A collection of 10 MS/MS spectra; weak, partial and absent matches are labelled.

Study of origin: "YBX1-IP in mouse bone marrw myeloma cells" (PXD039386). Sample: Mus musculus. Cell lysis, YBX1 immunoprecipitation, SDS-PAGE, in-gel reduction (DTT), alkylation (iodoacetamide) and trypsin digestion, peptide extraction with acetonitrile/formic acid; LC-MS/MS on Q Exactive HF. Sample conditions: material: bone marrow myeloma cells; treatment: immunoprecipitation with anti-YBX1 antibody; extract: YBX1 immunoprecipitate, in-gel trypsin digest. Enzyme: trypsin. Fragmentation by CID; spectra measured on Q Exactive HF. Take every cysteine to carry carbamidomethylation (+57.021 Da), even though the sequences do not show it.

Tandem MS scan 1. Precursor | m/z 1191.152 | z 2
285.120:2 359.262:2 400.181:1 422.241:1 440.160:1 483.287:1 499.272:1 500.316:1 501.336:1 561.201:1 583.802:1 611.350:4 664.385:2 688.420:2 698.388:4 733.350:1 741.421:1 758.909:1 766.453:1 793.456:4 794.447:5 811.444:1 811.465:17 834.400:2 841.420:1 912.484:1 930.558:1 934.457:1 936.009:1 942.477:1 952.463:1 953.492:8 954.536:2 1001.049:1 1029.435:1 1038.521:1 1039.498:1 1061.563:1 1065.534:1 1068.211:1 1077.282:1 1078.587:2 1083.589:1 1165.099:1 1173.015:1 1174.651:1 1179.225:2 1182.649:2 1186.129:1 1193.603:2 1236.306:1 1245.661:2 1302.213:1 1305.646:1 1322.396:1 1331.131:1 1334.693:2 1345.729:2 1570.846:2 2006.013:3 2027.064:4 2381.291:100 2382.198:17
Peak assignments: y3 359.26, y6 688.42, y8 930.56, y12 1345.73, y14 1570.85, y18 2027.06, b4 483.29, b5 611.35, b6 698.39, b7 811.47, b7-H2O 793.46, b7-NH3 794.45, b18-NH3 2006.01, parent-NH3++ 1182.65, parent 2381.29
Peptide: LLQQQSLPQTGEQELESLVLK
Confidence: very likely

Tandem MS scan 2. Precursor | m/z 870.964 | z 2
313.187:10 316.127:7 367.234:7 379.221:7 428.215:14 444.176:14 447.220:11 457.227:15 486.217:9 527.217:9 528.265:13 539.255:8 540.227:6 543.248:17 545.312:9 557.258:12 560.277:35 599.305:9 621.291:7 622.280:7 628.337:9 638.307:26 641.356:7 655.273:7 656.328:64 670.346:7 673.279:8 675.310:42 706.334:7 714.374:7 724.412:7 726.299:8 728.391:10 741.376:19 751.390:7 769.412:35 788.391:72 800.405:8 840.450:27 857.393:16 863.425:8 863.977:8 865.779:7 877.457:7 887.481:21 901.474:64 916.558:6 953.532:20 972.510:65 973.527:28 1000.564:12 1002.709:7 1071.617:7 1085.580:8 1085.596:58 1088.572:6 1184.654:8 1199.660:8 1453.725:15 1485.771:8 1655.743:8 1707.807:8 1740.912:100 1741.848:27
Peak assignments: y4 560.28, y5 675.31, y6 788.39, y7 901.47, y8 972.51, y9 1085.60, y10 1184.65, b3 313.19, b4 428.22, b5 557.26, b6 656.33, b7 769.41, b8 840.45, b9 953.53, y4-NH3 543.25, b5-NH3 540.23, parent 1740.91, internal QADE 444.18, internal DEVI 457.23, internal LDQE 486.22
Peptide: IQADEVIAILDQEQR
Confidence: near certain

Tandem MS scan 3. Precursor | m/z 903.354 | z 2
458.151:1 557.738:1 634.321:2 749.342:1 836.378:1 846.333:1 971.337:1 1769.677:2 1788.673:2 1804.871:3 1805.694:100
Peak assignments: y5 634.32, y6 749.34, y7 836.38, y9++ 557.74, b5-H2O 458.15, parent 1805.69
Peptide: DASSDSEYDSDDDRTK
Confidence: very likely

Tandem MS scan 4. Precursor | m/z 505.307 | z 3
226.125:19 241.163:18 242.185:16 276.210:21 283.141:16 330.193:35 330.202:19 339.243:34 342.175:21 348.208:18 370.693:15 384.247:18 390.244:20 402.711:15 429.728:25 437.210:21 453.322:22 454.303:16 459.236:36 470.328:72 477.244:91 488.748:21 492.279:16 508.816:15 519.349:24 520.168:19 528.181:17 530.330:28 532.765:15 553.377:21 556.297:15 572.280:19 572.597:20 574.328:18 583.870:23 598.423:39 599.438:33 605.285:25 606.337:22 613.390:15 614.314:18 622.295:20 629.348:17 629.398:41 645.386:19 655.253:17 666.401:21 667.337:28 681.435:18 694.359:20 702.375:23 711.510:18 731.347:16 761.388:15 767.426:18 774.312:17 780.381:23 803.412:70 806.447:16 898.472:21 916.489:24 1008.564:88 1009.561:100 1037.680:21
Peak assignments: y4 470.33, y5 598.42, y6 711.51, y9 1037.68, y9++ 519.35, y10++ 583.87, b3 348.21, b4 477.24, b7 803.41, b8 916.49, y2-H2O 242.19, b3-H2O 330.19, b4-H2O 459.24, b5-H2O 556.30, b8-H2O 898.47, internal IKP 339.24
Peptide: HPLEPQTIKPILK
Confidence: very likely

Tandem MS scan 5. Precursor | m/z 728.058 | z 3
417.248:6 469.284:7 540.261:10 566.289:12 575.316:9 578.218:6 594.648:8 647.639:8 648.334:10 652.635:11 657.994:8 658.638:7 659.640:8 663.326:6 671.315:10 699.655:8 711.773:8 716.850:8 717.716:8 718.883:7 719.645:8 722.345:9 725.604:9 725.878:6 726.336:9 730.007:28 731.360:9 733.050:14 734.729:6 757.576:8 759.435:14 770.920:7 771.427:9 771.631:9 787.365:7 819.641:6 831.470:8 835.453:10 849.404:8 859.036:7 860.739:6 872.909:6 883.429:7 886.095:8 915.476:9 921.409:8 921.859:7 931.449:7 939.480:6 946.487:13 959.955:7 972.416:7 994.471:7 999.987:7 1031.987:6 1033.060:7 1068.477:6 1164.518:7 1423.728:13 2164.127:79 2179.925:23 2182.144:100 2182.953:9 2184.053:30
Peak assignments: y7 759.44, b11++ 648.33, b12 1423.73, b10-NH3++ 566.29, b17-NH3++ 939.48, parent 2182.14
Peptide: QEEKPKPDPVFQSPSTVLR
Confidence: toss-up

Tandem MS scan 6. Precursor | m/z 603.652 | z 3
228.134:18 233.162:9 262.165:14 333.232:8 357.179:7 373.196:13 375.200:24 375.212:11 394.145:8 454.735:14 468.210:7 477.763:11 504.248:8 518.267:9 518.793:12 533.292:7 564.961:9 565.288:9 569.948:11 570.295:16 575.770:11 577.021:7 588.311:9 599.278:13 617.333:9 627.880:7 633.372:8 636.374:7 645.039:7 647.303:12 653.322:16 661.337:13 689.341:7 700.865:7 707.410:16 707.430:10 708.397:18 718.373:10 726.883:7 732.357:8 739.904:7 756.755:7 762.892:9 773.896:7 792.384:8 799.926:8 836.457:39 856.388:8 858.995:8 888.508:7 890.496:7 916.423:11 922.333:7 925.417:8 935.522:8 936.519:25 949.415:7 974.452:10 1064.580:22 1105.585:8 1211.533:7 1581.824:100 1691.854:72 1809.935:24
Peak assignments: y6 707.41, y7 836.46, y8 935.52, y9 1064.58, y11++ 661.34, y13 1581.82, b2 228.13, b3 375.20, b5 617.33, y10-NH3++ 588.31, y14-H2O 1691.85, internal QEV 357.18
Peptide: VQFLEQEVEEFVGKK
Confidence: near certain

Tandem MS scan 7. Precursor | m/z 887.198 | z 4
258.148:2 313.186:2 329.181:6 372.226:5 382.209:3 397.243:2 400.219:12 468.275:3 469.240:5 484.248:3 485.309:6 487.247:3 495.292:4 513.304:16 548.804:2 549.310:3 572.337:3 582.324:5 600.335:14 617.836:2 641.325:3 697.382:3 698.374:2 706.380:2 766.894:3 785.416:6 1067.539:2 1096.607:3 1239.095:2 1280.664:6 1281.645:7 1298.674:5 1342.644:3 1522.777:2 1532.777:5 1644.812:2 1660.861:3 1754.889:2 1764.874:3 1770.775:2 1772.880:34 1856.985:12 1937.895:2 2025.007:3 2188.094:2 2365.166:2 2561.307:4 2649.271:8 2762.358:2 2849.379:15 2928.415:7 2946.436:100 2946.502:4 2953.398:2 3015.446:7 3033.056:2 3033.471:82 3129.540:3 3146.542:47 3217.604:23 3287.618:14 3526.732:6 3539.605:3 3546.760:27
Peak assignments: y4 484.25, y6 698.37, y7 785.42, y10 1096.61, y10++ 548.80, y14 1532.78, y14++ 766.89, y15 1660.86, y17 1856.99, y20 2188.09, y23++ 1239.10, y25 2649.27, y26 2762.36, y27 2849.38, y28 2946.44, y29 3033.47, y30 3146.54, y31 3217.60, y32++ 1644.81, b3 258.15, b4 329.18, b5 400.22, b6 513.30, b7 600.34, b8 697.38, y28-H2O 2928.42, y29-H2O 3015.45, y30-NH3 3129.54, b5-H2O 382.21, b6-H2O 495.29, b7-H2O 582.32, b31-H2O++ 1522.78, a5 372.23, a6 485.31, a7 572.34, internal KPS 313.19, y10++ isotope 549.31
Peptide: SGLAALSPSLATDSSSEDPVKPSDHPTLSTLPPDR
Confidence: near certain

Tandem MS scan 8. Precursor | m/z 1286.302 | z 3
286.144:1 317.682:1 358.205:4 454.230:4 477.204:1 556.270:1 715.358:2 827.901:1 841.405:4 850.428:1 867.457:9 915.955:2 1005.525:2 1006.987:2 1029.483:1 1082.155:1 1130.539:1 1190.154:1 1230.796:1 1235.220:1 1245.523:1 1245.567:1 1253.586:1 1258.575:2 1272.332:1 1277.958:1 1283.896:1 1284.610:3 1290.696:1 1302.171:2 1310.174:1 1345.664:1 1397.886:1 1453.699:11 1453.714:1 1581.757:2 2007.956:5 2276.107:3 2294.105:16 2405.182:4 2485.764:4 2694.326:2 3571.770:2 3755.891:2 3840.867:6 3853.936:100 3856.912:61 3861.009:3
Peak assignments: y3 358.21, y8 867.46, y13 1453.70, y14 1581.76, y22 2294.11, y25++ 1345.66, b4 454.23, b21 2276.11, y8-NH3 850.43
Peptide: NIPEPPPVCYPWLPSTPSATAQPVETCPPDSLPNK
Confidence: toss-up

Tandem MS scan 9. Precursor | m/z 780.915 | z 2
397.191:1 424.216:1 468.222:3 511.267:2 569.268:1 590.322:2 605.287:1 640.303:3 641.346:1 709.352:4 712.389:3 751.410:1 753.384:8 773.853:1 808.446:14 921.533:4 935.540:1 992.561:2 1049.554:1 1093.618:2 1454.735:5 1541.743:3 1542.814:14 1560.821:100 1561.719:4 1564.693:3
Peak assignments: y5 511.27, y8 808.45, y9 921.53, y10 992.56, y11 1093.62, y15++ 712.39, b4 397.19, b5 468.22, b6 569.27, b7 640.30, b8 753.38, parent 1560.82
Peptide: HSTAATALPLSHGAAR
Confidence: very likely

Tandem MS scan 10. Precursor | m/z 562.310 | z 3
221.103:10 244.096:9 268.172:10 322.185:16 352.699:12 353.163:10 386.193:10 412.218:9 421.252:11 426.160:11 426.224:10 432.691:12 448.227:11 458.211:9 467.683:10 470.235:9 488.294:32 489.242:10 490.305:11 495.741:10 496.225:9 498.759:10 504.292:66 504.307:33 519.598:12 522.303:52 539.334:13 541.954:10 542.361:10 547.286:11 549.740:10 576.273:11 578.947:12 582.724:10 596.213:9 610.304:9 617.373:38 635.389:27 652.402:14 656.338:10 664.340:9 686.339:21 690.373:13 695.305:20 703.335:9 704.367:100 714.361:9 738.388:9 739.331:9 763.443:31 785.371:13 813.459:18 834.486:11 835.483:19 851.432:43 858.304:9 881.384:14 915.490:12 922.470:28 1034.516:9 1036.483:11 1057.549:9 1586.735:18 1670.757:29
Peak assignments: y4 488.29, y6 704.37, y7 851.43, y7++ 426.22, y8 922.47, b4 421.25, b5 522.30, b6 635.39, b7 763.44, b8 834.49, b5-H2O 504.29, b6-H2O 617.37
Peptide: HGIITLQAFSEANRK
Confidence: near certain